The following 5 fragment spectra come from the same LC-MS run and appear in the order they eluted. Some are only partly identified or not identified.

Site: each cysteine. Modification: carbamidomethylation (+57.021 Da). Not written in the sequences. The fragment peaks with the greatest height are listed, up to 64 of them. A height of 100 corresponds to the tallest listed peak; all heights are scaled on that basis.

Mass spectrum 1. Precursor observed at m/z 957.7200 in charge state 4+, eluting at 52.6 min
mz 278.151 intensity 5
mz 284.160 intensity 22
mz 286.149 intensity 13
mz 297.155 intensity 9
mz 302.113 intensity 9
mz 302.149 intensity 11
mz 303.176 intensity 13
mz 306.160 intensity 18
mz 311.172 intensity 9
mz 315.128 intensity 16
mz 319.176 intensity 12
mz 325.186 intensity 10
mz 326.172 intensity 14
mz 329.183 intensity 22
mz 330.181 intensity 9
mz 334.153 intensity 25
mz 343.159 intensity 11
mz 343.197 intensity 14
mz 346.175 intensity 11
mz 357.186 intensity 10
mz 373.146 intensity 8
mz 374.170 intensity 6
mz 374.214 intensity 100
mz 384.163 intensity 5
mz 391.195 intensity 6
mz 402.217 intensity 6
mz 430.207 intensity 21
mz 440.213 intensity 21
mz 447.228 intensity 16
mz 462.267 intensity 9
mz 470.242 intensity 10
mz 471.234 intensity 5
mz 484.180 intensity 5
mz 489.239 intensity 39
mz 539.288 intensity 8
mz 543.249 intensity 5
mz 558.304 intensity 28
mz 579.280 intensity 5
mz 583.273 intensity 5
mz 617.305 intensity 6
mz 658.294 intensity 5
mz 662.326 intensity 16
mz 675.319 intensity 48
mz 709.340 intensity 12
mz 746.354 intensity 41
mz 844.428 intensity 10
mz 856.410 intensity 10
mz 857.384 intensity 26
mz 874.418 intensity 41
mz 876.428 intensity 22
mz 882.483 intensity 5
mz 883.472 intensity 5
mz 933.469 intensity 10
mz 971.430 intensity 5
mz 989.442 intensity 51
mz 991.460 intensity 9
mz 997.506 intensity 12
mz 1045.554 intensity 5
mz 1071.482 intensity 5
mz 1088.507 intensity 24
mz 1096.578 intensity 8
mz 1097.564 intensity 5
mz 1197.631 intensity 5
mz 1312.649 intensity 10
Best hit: FWTNLYSLTVPFGQKPNIDVTDAMVDQAWDAQR at M+1 - probable, 90%
Fragment annotation:
mz 278.151 intensity 5 "unassigned"
mz 284.160 intensity 22 "unassigned"
mz 286.149 intensity 13 "y2-NH3"
mz 297.155 intensity 9 "unassigned"
mz 302.113 intensity 9 "internal WD"
mz 302.149 intensity 11 "internal PFG"
mz 303.176 intensity 13 "y2"
mz 306.160 intensity 18 "a2"
mz 311.172 intensity 9 "internal TNL-H2O"
mz 315.128 intensity 16 "internal DQA"
mz 319.176 intensity 12 "unassigned"
mz 325.186 intensity 10 "internal PNI"
mz 326.172 intensity 14 "unassigned"
mz 329.183 intensity 22 "internal TNL"
mz 330.181 intensity 9 "unassigned"
mz 334.153 intensity 25 "b2"
mz 343.159 intensity 11 "internal NID"
mz 343.197 intensity 14 "unassigned"
mz 346.175 intensity 11 "unassigned"
mz 357.186 intensity 10 "y3-NH3"
mz 373.146 intensity 8 "internal AWD"
mz 374.170 intensity 6 "unassigned"
mz 374.214 intensity 100 "y3"
mz 384.163 intensity 5 "unassigned"
mz 391.195 intensity 6 "internal NLY"
mz 402.217 intensity 6 "unassigned"
mz 430.207 intensity 21 "internal PFGQ"
mz 440.213 intensity 21 "internal PNID"
mz 447.228 intensity 16 "unassigned"
mz 462.267 intensity 9 "unassigned"
mz 470.242 intensity 10 "unassigned"
mz 471.234 intensity 5 "y4-H2O"
mz 484.180 intensity 5 "unassigned"
mz 489.239 intensity 39 "y4"
mz 539.288 intensity 8 "unassigned"
mz 543.249 intensity 5 "unassigned"
mz 558.304 intensity 28 "internal PFGQK"
mz 579.280 intensity 5 "unassigned"
mz 583.273 intensity 5 "unassigned"
mz 617.305 intensity 6 "unassigned"
mz 658.294 intensity 5 "y5-NH3"
mz 662.326 intensity 16 "b5"
mz 675.319 intensity 48 "y5"
mz 709.340 intensity 12 "unassigned"
mz 746.354 intensity 41 "y6"
mz 844.428 intensity 10 "unassigned"
mz 856.410 intensity 10 "y7-H2O"
mz 857.384 intensity 26 "y7-NH3"
mz 874.418 intensity 41 "y7"
mz 876.428 intensity 22 "unassigned"
mz 882.483 intensity 5 "unassigned"
mz 883.472 intensity 5 "unassigned"
mz 933.469 intensity 10 "unassigned"
mz 971.430 intensity 5 "y8-H2O"
mz 989.442 intensity 51 "y8"
mz 991.460 intensity 9 "unassigned"
mz 997.506 intensity 12 "b17++"
mz 1045.554 intensity 5 "unassigned"
mz 1071.482 intensity 5 "y9-NH3"
mz 1088.507 intensity 24 "y9"
mz 1096.578 intensity 8 "unassigned"
mz 1097.564 intensity 5 "unassigned"
mz 1197.631 intensity 5 "unassigned"
mz 1312.649 intensity 10 "unassigned"

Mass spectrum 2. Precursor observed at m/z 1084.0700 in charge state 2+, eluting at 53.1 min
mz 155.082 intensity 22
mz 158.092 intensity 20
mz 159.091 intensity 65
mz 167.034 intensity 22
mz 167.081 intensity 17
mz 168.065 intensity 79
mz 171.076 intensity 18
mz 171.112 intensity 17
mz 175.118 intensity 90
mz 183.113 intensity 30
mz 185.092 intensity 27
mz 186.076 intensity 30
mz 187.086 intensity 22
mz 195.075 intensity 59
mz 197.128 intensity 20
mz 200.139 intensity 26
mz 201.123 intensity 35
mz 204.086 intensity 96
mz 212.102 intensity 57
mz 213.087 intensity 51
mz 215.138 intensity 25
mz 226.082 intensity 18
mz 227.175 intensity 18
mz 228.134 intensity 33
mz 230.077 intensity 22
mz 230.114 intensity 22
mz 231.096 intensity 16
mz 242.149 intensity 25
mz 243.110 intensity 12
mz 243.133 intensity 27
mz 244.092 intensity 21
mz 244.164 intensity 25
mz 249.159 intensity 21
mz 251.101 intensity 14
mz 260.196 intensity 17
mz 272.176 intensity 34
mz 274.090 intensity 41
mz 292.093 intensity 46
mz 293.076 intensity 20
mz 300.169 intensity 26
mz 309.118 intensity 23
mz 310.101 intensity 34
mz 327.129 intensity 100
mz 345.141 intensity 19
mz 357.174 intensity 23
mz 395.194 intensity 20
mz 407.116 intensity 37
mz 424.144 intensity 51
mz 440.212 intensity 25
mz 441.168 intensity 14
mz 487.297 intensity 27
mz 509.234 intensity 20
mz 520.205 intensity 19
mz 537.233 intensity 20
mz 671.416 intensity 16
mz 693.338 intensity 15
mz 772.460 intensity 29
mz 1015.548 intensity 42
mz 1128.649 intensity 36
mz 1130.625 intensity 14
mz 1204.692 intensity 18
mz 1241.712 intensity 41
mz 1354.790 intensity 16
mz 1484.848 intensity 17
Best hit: NPDNLEELLLNETALGALAR at M+1 - probable, 90%
Fragment annotation:
mz 155.082 intensity 22 "unassigned"
mz 158.092 intensity 20 "y1-NH3"
mz 159.091 intensity 65 "unassigned"
mz 167.034 intensity 22 "unassigned"
mz 167.081 intensity 17 "unassigned"
mz 168.065 intensity 79 "unassigned"
mz 171.076 intensity 18 "unassigned"
mz 171.112 intensity 17 "unassigned"
mz 175.118 intensity 90 "y1"
mz 183.113 intensity 30 "unassigned"
mz 185.092 intensity 27 "unassigned"
mz 186.076 intensity 30 "unassigned"
mz 187.086 intensity 22 "unassigned"
mz 195.075 intensity 59 "b2-NH3"
mz 197.128 intensity 20 "unassigned"
mz 200.139 intensity 26 "unassigned"
mz 201.123 intensity 35 "unassigned"
mz 204.086 intensity 96 "unassigned"
mz 212.102 intensity 57 "b2"
mz 213.087 intensity 51 "unassigned"
mz 215.138 intensity 25 "unassigned"
mz 226.082 intensity 18 "unassigned"
mz 227.175 intensity 18 "unassigned"
mz 228.134 intensity 33 "unassigned"
mz 230.077 intensity 22 "unassigned"
mz 230.114 intensity 22 "unassigned"
mz 231.096 intensity 16 "unassigned"
mz 242.149 intensity 25 "internal ALG"
mz 243.110 intensity 12 "unassigned"
mz 243.133 intensity 27 "unassigned"
mz 244.092 intensity 21 "unassigned"
mz 244.164 intensity 25 "unassigned"
mz 249.159 intensity 21 "unassigned"
mz 251.101 intensity 14 "unassigned"
mz 260.196 intensity 17 "unassigned"
mz 272.176 intensity 34 "unassigned"
mz 274.090 intensity 41 "unassigned"
mz 292.093 intensity 46 "unassigned"
mz 293.076 intensity 20 "unassigned"
mz 300.169 intensity 26 "unassigned"
mz 309.118 intensity 23 "b3-H2O"
mz 310.101 intensity 34 "b3-NH3"
mz 327.129 intensity 100 "b3"
mz 345.141 intensity 19 "internal NET"
mz 357.174 intensity 23 "internal NLE"
mz 395.194 intensity 20 "unassigned"
mz 407.116 intensity 37 "unassigned"
mz 424.144 intensity 51 "b4-NH3"
mz 440.212 intensity 25 "internal PDNL"
mz 441.168 intensity 14 "b4"
mz 487.297 intensity 27 "y5"
mz 509.234 intensity 20 "unassigned"
mz 520.205 intensity 19 "unassigned"
mz 537.233 intensity 20 "b5-NH3"
mz 671.416 intensity 16 "y7"
mz 693.338 intensity 15 "unassigned"
mz 772.460 intensity 29 "y8"
mz 1015.548 intensity 42 "y10"
mz 1128.649 intensity 36 "unassigned"
mz 1130.625 intensity 14 "unassigned"
mz 1204.692 intensity 18 "unassigned"
mz 1241.712 intensity 41 "y12"
mz 1354.790 intensity 16 "y13"
mz 1484.848 intensity 17 "unassigned"

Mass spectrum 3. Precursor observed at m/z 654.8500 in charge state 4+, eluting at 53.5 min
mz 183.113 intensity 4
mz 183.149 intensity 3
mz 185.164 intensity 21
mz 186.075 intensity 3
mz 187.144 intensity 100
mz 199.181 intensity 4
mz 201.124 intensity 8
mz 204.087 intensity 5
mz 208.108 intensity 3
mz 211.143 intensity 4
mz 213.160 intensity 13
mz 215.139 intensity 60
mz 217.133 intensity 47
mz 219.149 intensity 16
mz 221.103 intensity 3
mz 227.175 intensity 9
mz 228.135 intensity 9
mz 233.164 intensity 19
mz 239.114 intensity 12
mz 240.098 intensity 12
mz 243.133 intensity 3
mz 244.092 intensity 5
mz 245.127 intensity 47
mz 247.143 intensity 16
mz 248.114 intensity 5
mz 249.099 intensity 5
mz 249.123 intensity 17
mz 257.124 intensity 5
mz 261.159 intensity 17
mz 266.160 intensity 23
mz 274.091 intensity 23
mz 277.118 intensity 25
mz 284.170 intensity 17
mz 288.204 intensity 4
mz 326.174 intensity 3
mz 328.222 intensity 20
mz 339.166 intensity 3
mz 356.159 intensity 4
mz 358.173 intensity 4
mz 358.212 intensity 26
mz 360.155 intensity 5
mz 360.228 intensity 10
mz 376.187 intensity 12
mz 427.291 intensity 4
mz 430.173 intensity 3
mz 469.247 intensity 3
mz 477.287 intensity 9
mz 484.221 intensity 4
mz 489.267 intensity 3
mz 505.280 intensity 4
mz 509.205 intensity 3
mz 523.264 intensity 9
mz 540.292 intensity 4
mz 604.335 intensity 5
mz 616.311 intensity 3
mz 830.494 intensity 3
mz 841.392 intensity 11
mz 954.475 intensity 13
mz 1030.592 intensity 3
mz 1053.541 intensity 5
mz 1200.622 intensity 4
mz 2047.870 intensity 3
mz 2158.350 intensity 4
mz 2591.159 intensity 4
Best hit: TLLVFEVQ[+0.9840]QPFLFVLWDQQHK - possible, 50% / TLLVFEVQQ[+0.9840]PFLFVLWDQQHK - unlikely, 35% / anything else - unlikely, 15%
Fragment annotation for the first candidate:
mz 183.113 intensity 4 "unassigned"
mz 183.149 intensity 3 "unassigned"
mz 185.164 intensity 21 "unassigned"
mz 186.075 intensity 3 "unassigned"
mz 187.144 intensity 100 "a2"
mz 199.181 intensity 4 "unassigned"
mz 201.124 intensity 8 "unassigned"
mz 204.087 intensity 5 "unassigned"
mz 208.108 intensity 3 "unassigned"
mz 211.143 intensity 4 "unassigned"
mz 213.160 intensity 13 "unassigned"
mz 215.139 intensity 60 "b2"
mz 217.133 intensity 47 "unassigned"
mz 219.149 intensity 16 "unassigned"
mz 221.103 intensity 3 "unassigned"
mz 227.175 intensity 9 "unassigned"
mz 228.135 intensity 9 "unassigned"
mz 233.164 intensity 19 "unassigned"
mz 239.114 intensity 12 "unassigned"
mz 240.098 intensity 12 "unassigned"
mz 243.133 intensity 3 "unassigned"
mz 244.092 intensity 5 "unassigned"
mz 245.127 intensity 47 "unassigned"
mz 247.143 intensity 16 "unassigned"
mz 248.114 intensity 5 "unassigned"
mz 249.099 intensity 5 "unassigned"
mz 249.123 intensity 17 "unassigned"
mz 257.124 intensity 5 "unassigned"
mz 261.159 intensity 17 "unassigned"
mz 266.160 intensity 23 "y2-H2O"
mz 274.091 intensity 23 "unassigned"
mz 277.118 intensity 25 "unassigned"
mz 284.170 intensity 17 "y2"
mz 288.204 intensity 4 "unassigned"
mz 326.174 intensity 3 "unassigned"
mz 328.222 intensity 20 "b3"
mz 339.166 intensity 3 "unassigned"
mz 356.159 intensity 4 "unassigned"
mz 358.173 intensity 4 "internal VFE-H2O"
mz 358.212 intensity 26 "internal PFL"
mz 360.155 intensity 5 "unassigned"
mz 360.228 intensity 10 "internal LVF"
mz 376.187 intensity 12 "internal VFE"
mz 427.291 intensity 4 "b4"
mz 430.173 intensity 3 "internal WDQ"
mz 469.247 intensity 3 "unassigned"
mz 477.287 intensity 9 "unassigned"
mz 484.221 intensity 4 "unassigned"
mz 489.267 intensity 3 "internal LVFE"
mz 505.280 intensity 4 "internal PFLF"
mz 509.205 intensity 3 "unassigned"
mz 523.264 intensity 9 "y4-NH3"
mz 540.292 intensity 4 "y4"
mz 604.335 intensity 5 "unassigned"
mz 616.311 intensity 3 "unassigned"
mz 830.494 intensity 3 "unassigned"
mz 841.392 intensity 11 "y6"
mz 954.475 intensity 13 "y7"
mz 1030.592 intensity 3 "unassigned"
mz 1053.541 intensity 5 "y8"
mz 1200.622 intensity 4 "y9"
mz 2047.870 intensity 3 "unassigned"
mz 2158.350 intensity 4 "unassigned"
mz 2591.159 intensity 4 "unassigned"

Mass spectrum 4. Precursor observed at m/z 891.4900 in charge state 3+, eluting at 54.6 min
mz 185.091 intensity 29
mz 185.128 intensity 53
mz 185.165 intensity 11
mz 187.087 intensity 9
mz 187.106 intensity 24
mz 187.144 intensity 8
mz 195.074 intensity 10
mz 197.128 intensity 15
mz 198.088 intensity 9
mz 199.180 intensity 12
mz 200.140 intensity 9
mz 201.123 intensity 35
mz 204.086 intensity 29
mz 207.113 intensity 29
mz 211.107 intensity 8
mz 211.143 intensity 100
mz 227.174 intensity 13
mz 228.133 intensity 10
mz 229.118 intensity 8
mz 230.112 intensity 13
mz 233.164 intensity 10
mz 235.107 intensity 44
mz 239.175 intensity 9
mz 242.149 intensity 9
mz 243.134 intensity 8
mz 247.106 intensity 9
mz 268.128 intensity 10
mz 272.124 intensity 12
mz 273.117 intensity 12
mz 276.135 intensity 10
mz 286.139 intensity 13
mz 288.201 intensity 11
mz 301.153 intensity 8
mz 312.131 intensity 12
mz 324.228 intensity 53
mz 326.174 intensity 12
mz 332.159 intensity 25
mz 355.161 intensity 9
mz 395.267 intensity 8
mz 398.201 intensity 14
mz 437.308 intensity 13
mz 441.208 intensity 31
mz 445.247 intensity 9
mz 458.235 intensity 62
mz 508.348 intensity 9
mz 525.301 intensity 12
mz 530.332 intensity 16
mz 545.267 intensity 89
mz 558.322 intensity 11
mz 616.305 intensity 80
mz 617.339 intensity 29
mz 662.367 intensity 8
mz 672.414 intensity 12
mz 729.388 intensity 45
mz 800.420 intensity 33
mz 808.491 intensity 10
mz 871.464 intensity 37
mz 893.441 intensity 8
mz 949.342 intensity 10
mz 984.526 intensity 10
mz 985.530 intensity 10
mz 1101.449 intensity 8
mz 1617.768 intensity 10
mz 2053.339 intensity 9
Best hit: AYPLLLGSNIGTTTTALLAALASPADR at M+1 - likely, 80% / AYPLLLGSN[+0.9840]IGTTTTALLAALASPADR - unlikely, 10%
Fragment annotation for the first candidate:
mz 185.091 intensity 29 "unassigned"
mz 185.128 intensity 53 "unassigned"
mz 185.165 intensity 11 "unassigned"
mz 187.087 intensity 9 "unassigned"
mz 187.106 intensity 24 "unassigned"
mz 187.144 intensity 8 "unassigned"
mz 195.074 intensity 10 "unassigned"
mz 197.128 intensity 15 "unassigned"
mz 198.088 intensity 9 "unassigned"
mz 199.180 intensity 12 "unassigned"
mz 200.140 intensity 9 "unassigned"
mz 201.123 intensity 35 "unassigned"
mz 204.086 intensity 29 "unassigned"
mz 207.113 intensity 29 "a2"
mz 211.107 intensity 8 "unassigned"
mz 211.143 intensity 100 "unassigned"
mz 227.174 intensity 13 "unassigned"
mz 228.133 intensity 10 "unassigned"
mz 229.118 intensity 8 "unassigned"
mz 230.112 intensity 13 "unassigned"
mz 233.164 intensity 10 "unassigned"
mz 235.107 intensity 44 "b2"
mz 239.175 intensity 9 "unassigned"
mz 242.149 intensity 9 "unassigned"
mz 243.134 intensity 8 "unassigned"
mz 247.106 intensity 9 "unassigned"
mz 268.128 intensity 10 "unassigned"
mz 272.124 intensity 12 "unassigned"
mz 273.117 intensity 12 "y2-NH3"
mz 276.135 intensity 10 "unassigned"
mz 286.139 intensity 13 "unassigned"
mz 288.201 intensity 11 "unassigned"
mz 301.153 intensity 8 "unassigned"
mz 312.131 intensity 12 "unassigned"
mz 324.228 intensity 53 "internal PLL"
mz 326.174 intensity 12 "unassigned"
mz 332.159 intensity 25 "b3"
mz 355.161 intensity 9 "unassigned"
mz 395.267 intensity 8 "unassigned"
mz 398.201 intensity 14 "unassigned"
mz 437.308 intensity 13 "internal PLLL"
mz 441.208 intensity 31 "y4-NH3"
mz 445.247 intensity 9 "b4"
mz 458.235 intensity 62 "y4"
mz 508.348 intensity 9 "unassigned"
mz 525.301 intensity 12 "unassigned"
mz 530.332 intensity 16 "a5"
mz 545.267 intensity 89 "y5"
mz 558.322 intensity 11 "b5"
mz 616.305 intensity 80 "y6"
mz 617.339 intensity 29 "unassigned"
mz 662.367 intensity 8 "unassigned"
mz 672.414 intensity 12 "unassigned"
mz 729.388 intensity 45 "y7"
mz 800.420 intensity 33 "y8"
mz 808.491 intensity 10 "unassigned"
mz 871.464 intensity 37 "y9"
mz 893.441 intensity 8 "unassigned"
mz 949.342 intensity 10 "unassigned"
mz 984.526 intensity 10 "unassigned"
mz 985.530 intensity 10 "unassigned"
mz 1101.449 intensity 8 "unassigned"
mz 1617.768 intensity 10 "unassigned"
mz 2053.339 intensity 9 "unassigned"

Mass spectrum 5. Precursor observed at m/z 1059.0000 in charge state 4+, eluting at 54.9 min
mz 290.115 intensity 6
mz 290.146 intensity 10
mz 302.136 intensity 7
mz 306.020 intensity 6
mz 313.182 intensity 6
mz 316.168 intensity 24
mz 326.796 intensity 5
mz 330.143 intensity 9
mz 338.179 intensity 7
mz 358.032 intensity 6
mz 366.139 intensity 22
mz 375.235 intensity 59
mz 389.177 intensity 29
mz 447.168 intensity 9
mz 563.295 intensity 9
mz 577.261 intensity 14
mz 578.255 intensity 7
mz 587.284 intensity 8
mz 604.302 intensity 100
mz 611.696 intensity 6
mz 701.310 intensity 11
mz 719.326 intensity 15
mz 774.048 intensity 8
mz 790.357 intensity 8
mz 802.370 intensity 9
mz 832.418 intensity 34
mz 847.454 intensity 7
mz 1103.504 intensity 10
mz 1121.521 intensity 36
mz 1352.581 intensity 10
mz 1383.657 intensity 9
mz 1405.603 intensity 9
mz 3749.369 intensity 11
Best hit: MALFQ[+0.9840]TPSYTQPYQGSSVTLSTEAFLYVGTMLDGGDLSR - unlikely, 15% / MALFQTPSYTQ[+0.9840]PYQGSSVTLSTEAFLYVGTMLDGGDLSR - unlikely, 15% / MALFQTPSYTQPYQ[+0.9840]GSSVTLSTEAFLYVGTMLDGGDLSR - unlikely, 15% / MALFQTPSYTQPYQGSSVTLSTEAFLYVGTMLDGGDLSR at M+1 - unlikely, 10% / anything else - possible, 45%
Fragment annotation for the first candidate:
mz 290.115 intensity 6 "internal GTM"
mz 290.146 intensity 10 "unassigned"
mz 302.136 intensity 7 "internal TEA"
mz 306.020 intensity 6 "unassigned"
mz 313.182 intensity 6 "unassigned"
mz 316.168 intensity 24 "b3"
mz 326.796 intensity 5 "unassigned"
mz 330.143 intensity 9 "unassigned"
mz 338.179 intensity 7 "unassigned"
mz 358.032 intensity 6 "unassigned"
mz 366.139 intensity 22 "unassigned"
mz 375.235 intensity 59 "y3"
mz 389.177 intensity 29 "unassigned"
mz 447.168 intensity 9 "unassigned"
mz 563.295 intensity 9 "unassigned"
mz 577.261 intensity 14 "internal PSYTQ"
mz 578.255 intensity 7 "unassigned"
mz 587.284 intensity 8 "y6-NH3"
mz 604.302 intensity 100 "y6"
mz 611.696 intensity 6 "unassigned"
mz 701.310 intensity 11 "unassigned"
mz 719.326 intensity 15 "y7"
mz 774.048 intensity 8 "unassigned"
mz 790.357 intensity 8 "unassigned"
mz 802.370 intensity 9 "unassigned"
mz 832.418 intensity 34 "y8"
mz 847.454 intensity 7 "unassigned"
mz 1103.504 intensity 10 "y11-H2O"
mz 1121.521 intensity 36 "y11"
mz 1352.581 intensity 10 "unassigned"
mz 1383.657 intensity 9 "y13"
mz 1405.603 intensity 9 "unassigned"
mz 3749.369 intensity 11 "unassigned"

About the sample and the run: Origin (species): Homo sapiens. Sample details: material: urinary exosomes. The digest was prepared with trypsin. The fragmentation method was HCD.